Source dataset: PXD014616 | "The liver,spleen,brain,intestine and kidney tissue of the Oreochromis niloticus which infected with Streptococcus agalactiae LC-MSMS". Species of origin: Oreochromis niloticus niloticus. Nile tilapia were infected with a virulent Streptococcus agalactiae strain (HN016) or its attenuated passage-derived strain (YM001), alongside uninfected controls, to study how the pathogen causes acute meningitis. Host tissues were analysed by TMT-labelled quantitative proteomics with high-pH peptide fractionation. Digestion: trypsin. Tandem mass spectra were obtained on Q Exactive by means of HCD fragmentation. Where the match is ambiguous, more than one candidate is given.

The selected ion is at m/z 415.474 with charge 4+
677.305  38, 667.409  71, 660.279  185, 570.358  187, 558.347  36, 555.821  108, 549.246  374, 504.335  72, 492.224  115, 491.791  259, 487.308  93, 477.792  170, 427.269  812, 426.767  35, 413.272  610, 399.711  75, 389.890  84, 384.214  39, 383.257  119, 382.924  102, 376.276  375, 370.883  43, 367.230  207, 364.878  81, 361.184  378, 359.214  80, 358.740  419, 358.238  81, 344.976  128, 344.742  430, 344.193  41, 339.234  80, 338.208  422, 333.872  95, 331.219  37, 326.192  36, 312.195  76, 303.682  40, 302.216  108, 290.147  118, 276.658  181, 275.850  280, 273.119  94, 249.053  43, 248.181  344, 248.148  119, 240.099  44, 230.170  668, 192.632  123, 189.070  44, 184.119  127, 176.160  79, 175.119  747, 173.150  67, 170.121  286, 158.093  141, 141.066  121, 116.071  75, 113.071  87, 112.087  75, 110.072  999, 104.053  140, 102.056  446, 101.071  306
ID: (tmt)-EK(tmt)HEQGMADR, 0.99
Chemical formula: C63[13C]8H117N19[15N]2O22S
Intensity explained: 54%
Backbone bonds with an ion: 9 of 9
Species: Oreochromis niloticus
Annotation:
mz,ion
101.071,Q immonium
102.056,E immonium
104.053,M immonium
110.072,H immonium
112.087,R-17 immonium
158.093,y1-17
175.119,y1
189.070,internal GM
230.170,intact tag
273.119,y2-17
290.147,y2
331.219,a1
358.740,b2(2+)
359.214,b1
361.184,y3
370.883,b5(3+)
389.890,b6(3+)
427.269,b3(2+)
491.791,b4(2+)
492.224,y4
549.246,y5
555.821,b5(2+)
660.279,y6-17
677.305,y6